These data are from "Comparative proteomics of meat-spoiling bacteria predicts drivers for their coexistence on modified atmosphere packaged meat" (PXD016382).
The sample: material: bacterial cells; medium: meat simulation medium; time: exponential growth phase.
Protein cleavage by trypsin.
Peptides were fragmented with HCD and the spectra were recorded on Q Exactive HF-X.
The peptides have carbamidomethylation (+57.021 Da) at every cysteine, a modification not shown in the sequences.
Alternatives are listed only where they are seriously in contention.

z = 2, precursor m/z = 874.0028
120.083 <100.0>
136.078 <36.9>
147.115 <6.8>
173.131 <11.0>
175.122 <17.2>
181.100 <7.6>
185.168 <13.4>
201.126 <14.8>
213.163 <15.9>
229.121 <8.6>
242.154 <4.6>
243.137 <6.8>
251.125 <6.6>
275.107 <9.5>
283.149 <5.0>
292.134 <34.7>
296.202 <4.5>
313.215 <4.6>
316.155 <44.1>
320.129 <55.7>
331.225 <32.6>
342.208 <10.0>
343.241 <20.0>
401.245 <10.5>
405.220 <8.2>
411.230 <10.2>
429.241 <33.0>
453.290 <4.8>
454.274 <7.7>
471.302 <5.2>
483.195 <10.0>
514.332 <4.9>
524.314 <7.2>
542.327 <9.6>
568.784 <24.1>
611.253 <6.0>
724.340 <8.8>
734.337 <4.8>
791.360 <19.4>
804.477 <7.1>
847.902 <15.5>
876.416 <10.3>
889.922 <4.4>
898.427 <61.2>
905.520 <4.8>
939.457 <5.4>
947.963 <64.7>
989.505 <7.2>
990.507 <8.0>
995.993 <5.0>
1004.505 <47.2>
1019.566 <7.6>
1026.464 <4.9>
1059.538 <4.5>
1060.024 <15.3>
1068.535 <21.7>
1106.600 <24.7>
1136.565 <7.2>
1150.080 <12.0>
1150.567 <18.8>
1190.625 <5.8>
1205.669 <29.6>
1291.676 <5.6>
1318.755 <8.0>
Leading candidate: SIDLIVSNTGYIQPVK, 0.99
Chemical formula: C79H131N19O25
Monoisotopic mass: 1745.9564 Da
Intensity explained: 31%
Bonds covered: 11 of 15
Protein match: Probable butyrate kinase (buk, A0A2X0QIZ3)
Protein's organism: Brochothrix thermosphacta
Measured neutral mass: 1745.991 Da
Order not fixed by the main ion series: S1-I2, G10-I12, P14-V15
Ions assigned: 136.078 imm Y, 147.115 y1, 173.131 a2, 201.126 b2, 316.155 b3, 342.208 internal IDL, 343.241 y3, 401.245 a4, 405.220 internal YIQ, 411.230 b4-H2O, 429.241 b4, 453.290 y4-H2O, 454.274 y4-NH3, 471.302 y4, 514.332 a5, 524.314 b5-H2O, 542.327 b5, 804.477 y7, 905.520 y8, 1019.566 y9, 1106.600 y10, 1205.669 y11, 1318.755 y12